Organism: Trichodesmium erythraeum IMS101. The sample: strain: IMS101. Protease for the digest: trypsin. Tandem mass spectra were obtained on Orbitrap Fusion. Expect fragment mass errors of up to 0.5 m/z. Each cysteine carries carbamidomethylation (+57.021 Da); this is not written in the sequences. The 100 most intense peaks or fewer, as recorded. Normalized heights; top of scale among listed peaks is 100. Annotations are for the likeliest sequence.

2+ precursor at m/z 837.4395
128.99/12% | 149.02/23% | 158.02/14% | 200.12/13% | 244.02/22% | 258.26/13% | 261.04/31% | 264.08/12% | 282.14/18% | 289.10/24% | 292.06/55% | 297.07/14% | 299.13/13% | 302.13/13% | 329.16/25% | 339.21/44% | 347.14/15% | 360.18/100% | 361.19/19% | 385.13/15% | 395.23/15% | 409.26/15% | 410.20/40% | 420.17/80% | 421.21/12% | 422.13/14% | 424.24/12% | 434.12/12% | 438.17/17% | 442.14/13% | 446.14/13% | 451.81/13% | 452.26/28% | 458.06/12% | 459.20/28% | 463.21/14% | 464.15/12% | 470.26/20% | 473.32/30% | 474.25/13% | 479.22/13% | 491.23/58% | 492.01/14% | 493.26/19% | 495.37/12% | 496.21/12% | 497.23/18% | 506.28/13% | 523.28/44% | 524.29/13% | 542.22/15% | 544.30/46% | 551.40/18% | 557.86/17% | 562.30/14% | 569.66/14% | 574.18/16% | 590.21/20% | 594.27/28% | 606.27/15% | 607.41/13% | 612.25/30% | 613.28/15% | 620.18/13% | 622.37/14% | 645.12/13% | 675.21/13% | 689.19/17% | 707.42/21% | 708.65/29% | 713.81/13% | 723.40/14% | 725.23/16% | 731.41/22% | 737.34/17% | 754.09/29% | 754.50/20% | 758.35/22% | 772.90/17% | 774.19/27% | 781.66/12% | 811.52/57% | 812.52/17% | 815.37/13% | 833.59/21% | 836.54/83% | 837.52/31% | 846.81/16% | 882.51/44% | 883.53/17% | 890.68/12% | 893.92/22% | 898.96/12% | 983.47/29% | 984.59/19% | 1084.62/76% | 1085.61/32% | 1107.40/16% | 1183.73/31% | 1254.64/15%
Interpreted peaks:
- 261.04: y2
- 360.18: y3
- 473.32: y4
- 544.30: y5
- 754.50: y7
- 811.52: y8
- 882.51: y9
- 983.47: y10
- 1084.62: y11
- 1183.73: y12
- 1254.64: y13
- 292.06: b2
- 420.17: b3
- 491.23: b4
- 590.21: b5
- 264.08: a2
- 463.21: a4
- 562.30: a5
- 361.19: y3+i
- 421.21: b3+i
- 812.52: y8+i
- 883.53: y9+i
- 984.59: y10+i
- 1085.61: y11+i
Best candidate: MCQAVTTAGPIAIVNK
Reliability: 99%
Other contenders: -
Explained intensity: 37%
Taxon: Trichodesmium erythraeum
Observed mass: 1672.864 Da